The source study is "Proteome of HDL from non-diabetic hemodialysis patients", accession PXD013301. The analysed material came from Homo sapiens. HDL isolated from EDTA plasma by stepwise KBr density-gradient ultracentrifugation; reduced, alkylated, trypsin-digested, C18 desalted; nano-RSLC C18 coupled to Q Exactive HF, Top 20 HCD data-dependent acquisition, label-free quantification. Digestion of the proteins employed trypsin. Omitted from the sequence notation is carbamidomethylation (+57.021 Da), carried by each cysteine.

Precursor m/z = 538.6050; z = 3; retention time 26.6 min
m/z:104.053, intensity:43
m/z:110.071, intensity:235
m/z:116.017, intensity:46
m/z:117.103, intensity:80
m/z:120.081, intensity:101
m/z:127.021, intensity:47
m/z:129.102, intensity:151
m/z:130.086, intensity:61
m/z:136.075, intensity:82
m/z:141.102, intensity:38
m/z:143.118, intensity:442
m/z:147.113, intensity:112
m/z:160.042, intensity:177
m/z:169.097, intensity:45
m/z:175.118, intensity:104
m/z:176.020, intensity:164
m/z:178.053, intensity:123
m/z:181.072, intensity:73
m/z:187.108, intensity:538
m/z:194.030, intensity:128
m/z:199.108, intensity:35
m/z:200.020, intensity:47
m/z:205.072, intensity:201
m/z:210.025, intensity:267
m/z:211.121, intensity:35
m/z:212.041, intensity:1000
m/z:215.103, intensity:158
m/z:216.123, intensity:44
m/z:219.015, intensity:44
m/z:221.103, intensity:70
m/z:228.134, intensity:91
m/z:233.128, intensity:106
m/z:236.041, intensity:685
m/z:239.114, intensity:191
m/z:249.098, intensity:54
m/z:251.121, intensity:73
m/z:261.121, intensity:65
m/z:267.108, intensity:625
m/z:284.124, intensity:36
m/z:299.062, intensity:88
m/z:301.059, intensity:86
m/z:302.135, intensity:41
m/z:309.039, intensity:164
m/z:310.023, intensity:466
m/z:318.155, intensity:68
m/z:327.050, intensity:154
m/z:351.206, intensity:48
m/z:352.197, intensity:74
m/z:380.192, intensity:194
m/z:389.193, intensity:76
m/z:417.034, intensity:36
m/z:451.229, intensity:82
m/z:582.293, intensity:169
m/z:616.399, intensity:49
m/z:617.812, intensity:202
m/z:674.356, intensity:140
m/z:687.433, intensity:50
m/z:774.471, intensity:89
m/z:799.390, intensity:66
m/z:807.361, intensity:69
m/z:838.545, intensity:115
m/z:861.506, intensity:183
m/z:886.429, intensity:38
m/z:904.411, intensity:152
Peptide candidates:
1. T[Formyl]HLAPYSDELRQR - 0.30
2. [Formyl]-THLAPYSDELRQR - 0.05
Observed mass: 1612.793 Da
Fragment ions, taking the likeliest candidate:
m/z:104.053, intensity:43, ann:?
m/z:110.071, intensity:235, ann:H immonium
m/z:116.017, intensity:46, ann:?
m/z:117.103, intensity:80, ann:?
m/z:120.081, intensity:101, ann:?
m/z:127.021, intensity:47, ann:?
m/z:129.102, intensity:151, ann:?
m/z:130.086, intensity:61, ann:?
m/z:136.075, intensity:82, ann:Y immonium
m/z:141.102, intensity:38, ann:?
m/z:143.118, intensity:442, ann:?
m/z:147.113, intensity:112, ann:?
m/z:160.042, intensity:177, ann:?
m/z:169.097, intensity:45, ann:?
m/z:175.118, intensity:104, ann:y1
m/z:176.020, intensity:164, ann:?
m/z:178.053, intensity:123, ann:?
m/z:181.072, intensity:73, ann:?
m/z:187.108, intensity:538, ann:?
m/z:194.030, intensity:128, ann:?
m/z:199.108, intensity:35, ann:?
m/z:200.020, intensity:47, ann:?
m/z:205.072, intensity:201, ann:?
m/z:210.025, intensity:267, ann:?
m/z:211.121, intensity:35, ann:?
m/z:212.041, intensity:1000, ann:?
m/z:215.103, intensity:158, ann:?
m/z:216.123, intensity:44, ann:?
m/z:219.015, intensity:44, ann:?
m/z:221.103, intensity:70, ann:?
m/z:228.134, intensity:91, ann:?
m/z:233.128, intensity:106, ann:?
m/z:236.041, intensity:685, ann:?
m/z:239.114, intensity:191, ann:a2
m/z:249.098, intensity:54, ann:b2-H2O
m/z:251.121, intensity:73, ann:?
m/z:261.121, intensity:65, ann:?
m/z:267.108, intensity:625, ann:b2
m/z:284.124, intensity:36, ann:?
m/z:299.062, intensity:88, ann:?
m/z:301.059, intensity:86, ann:?
m/z:302.135, intensity:41, ann:?
m/z:309.039, intensity:164, ann:?
m/z:310.023, intensity:466, ann:?
m/z:318.155, intensity:68, ann:?
m/z:327.050, intensity:154, ann:?
m/z:351.206, intensity:48, ann:y5++
m/z:352.197, intensity:74, ann:a3
m/z:380.192, intensity:194, ann:b3
m/z:389.193, intensity:76, ann:?
m/z:417.034, intensity:36, ann:?
m/z:451.229, intensity:82, ann:b4
m/z:582.293, intensity:169, ann:y9++
m/z:616.399, intensity:49, ann:?
m/z:617.812, intensity:202, ann:y10++
m/z:674.356, intensity:140, ann:y11++
m/z:687.433, intensity:50, ann:?
m/z:774.471, intensity:89, ann:?
m/z:799.390, intensity:66, ann:?
m/z:807.361, intensity:69, ann:?
m/z:838.545, intensity:115, ann:?
m/z:861.506, intensity:183, ann:?
m/z:886.429, intensity:38, ann:y7-NH3
m/z:904.411, intensity:152, ann:?